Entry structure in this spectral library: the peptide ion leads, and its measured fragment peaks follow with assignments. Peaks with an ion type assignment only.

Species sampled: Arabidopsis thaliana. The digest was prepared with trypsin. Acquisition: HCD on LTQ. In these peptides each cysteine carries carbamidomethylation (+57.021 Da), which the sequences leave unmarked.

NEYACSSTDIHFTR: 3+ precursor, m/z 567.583
102.055 187 imm. E
110.072 134 imm. H
120.081 99 imm. F
133.043 317 imm. C(cam)
136.076 999 imm. Y
157.061 153 SS-H2O internal
175.071 35 SS internal
175.119 158 y1
204.079 82 AC-CO internal
207.113 210 YA-CO internal
216.098 696 a2
220.075 98 CS-CO internal
226.082 296 b2-H2O
227.064 39 b2-NH3
232.075 149 AC internal
235.108 132 YA internal
244.093 621 b2
248.069 69 CS internal
251.148 49 IH internal
276.166 170 y2
280.650 123 y4²⁺
319.106 28 ACS internal
335.104 28 CSS internal
337.193 110 y5²⁺
389.144 35 b3-H2O
390.129 76 b3-NH3
395.137 79 YAC internal
407.156 211 b3
423.235 364 y3
436.225 33 y7-H2O²⁺
445.228 79 y7²⁺
488.746 102 y8²⁺
523.259 37 y9-H2O²⁺
532.262 148 y9²⁺
560.294 411 y4
603.270 61 y10-H2O²⁺
603.763 100 y10-NH3²⁺
612.276 355 y10²⁺
647.793 140 y11²⁺
673.378 217 y5
729.325 41 y12²⁺
788.406 177 y6
889.457 145 y7
976.485 263 y8
1046.495 39 y9-NH3
1063.514 355 y9
1223.550 110 y10
1294.579 28 y11
Posterior probability: 99%

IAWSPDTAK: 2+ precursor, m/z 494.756
129.102 439 y1-H2O
130.086 205 y1-NH3
147.112 577 y1
157.133 899 a2
159.091 999 imm. W
185.128 587 b2
201.123 105 y2-NH3
218.149 130 y2
314.135 125 PDT internal
319.198 218 y3
394.180 179 y7-NH3²⁺
434.222 77 y4
458.238 156 b4
531.277 830 y5
618.309 598 y6
786.379 103 y7-H2O
804.387 650 y7
875.427 420 y8
Posterior probability: 90%

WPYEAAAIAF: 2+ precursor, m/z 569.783
102.055 32 imm. E
120.081 792 imm. F
136.075 112 imm. Y
159.091 63 imm. W
166.086 999 y1
214.118 30 AAA internal
237.123 369 y2
284.138 22 b2
327.203 49 AAAI internal
390.165 146 PYE internal
447.202 35 b3
461.202 121 PYEA internal
532.240 108 PYEAA internal
576.244 33 b4
603.275 230 PYEAAA internal
647.282 39 b5
690.321 26 a6
718.317 90 b6
761.361 94 a7
789.354 234 b7
902.444 40 b8
Posterior probability: 99%